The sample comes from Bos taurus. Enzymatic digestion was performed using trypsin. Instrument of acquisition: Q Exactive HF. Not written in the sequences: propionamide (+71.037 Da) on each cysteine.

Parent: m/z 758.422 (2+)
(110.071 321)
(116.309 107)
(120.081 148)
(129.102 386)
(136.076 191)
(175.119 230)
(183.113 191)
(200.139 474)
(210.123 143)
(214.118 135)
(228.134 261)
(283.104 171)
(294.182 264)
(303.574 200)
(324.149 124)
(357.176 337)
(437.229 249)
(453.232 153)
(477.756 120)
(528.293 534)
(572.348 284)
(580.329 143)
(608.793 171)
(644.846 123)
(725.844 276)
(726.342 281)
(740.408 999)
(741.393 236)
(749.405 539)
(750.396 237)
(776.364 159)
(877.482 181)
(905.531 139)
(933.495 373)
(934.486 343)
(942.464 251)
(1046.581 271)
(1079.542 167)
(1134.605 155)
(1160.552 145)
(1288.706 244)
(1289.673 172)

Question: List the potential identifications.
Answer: QVEILNKYPHFK
Estimated confidence: 99%
Could also be: n/a

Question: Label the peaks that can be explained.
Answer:
- 294.182: y2
- 528.293: y4
- 933.495: y7
- 1046.581: y8
- 580.329: y9(2+)
- 1288.706: y10
- 228.134: b2
- 357.176: b3
- 129.102: y1-H2O
- 210.123: b2-H2O
- 453.232: b4-NH3
- 200.139: a2
- 110.071: imm. H
- 120.081: imm. F
- 136.076: imm. Y